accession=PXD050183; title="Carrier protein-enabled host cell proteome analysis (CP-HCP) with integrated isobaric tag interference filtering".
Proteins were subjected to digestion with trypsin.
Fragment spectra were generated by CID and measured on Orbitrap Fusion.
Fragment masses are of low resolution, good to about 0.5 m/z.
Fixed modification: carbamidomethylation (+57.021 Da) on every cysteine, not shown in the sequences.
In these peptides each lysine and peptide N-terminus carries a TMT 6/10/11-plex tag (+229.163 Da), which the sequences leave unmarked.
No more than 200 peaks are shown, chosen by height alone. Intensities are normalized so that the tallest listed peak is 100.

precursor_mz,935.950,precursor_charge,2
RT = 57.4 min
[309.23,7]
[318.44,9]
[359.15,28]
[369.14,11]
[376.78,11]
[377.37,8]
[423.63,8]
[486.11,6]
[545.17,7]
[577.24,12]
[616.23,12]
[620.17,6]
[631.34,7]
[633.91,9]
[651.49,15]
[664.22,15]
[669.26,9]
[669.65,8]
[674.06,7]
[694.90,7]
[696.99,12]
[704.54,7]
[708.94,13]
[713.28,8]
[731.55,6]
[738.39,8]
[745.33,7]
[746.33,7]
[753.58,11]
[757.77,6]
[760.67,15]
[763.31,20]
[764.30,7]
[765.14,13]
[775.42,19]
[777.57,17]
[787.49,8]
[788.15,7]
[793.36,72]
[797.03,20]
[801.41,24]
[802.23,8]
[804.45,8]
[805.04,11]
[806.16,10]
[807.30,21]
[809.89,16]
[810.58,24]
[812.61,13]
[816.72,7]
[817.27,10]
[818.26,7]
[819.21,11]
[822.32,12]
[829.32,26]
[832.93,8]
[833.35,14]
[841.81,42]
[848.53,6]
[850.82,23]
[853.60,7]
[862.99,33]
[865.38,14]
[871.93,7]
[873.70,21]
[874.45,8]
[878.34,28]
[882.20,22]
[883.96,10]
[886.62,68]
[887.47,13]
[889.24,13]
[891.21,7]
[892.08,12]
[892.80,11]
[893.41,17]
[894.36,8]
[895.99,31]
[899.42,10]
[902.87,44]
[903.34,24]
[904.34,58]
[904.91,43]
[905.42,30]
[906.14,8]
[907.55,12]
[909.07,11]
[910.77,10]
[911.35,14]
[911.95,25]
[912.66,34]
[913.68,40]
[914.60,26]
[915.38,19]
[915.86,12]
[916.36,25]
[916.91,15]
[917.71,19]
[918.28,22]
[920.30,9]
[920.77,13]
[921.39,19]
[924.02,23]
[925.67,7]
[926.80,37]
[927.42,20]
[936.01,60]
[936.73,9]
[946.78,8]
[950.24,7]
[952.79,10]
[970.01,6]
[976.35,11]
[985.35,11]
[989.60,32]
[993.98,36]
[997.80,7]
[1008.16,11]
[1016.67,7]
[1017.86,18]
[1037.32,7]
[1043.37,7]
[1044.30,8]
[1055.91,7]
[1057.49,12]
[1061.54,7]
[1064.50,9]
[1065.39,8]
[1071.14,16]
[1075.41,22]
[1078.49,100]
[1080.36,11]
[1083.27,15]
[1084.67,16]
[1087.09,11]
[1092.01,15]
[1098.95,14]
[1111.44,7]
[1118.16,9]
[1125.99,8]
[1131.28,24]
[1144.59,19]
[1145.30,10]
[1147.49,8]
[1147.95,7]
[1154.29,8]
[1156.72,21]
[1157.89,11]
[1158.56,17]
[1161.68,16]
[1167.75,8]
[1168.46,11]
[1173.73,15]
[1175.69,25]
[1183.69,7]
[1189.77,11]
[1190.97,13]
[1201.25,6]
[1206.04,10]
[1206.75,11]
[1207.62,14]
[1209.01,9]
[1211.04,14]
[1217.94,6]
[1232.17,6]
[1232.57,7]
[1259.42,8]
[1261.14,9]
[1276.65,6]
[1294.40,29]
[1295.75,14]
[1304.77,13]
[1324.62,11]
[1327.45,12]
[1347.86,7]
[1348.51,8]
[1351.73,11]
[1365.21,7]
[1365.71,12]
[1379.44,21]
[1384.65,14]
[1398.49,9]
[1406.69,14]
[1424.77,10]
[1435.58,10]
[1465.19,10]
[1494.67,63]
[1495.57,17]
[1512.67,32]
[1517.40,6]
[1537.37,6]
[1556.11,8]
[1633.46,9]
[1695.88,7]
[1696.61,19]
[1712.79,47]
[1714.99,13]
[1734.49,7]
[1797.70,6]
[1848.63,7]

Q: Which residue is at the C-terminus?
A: Arginine [R].

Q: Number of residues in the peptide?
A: The peptide has 14 residues.

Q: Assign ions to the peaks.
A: {"359.15": "b1", "577.24": "b3", "664.22": "b4", "775.42": "b5-18", "793.36": "b5", "882.20": "y7", "926.80": "precursor-18(2+)", "989.60": "b7", "1078.49": "y9", "1207.62": "y10", "1294.40": "y11", "1348.51": "y12-17", "1365.71": "y12", "1494.67": "b11", "1495.57": "b11 13C", "1512.67": "y13"}

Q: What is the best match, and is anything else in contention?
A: {"EFASEPVWFGDSDR": 0.99}

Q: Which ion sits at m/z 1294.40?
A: m/z 1294.40 is identified as y11, representing the last 11 residues (SEPVWFGDSDR), charge 1+.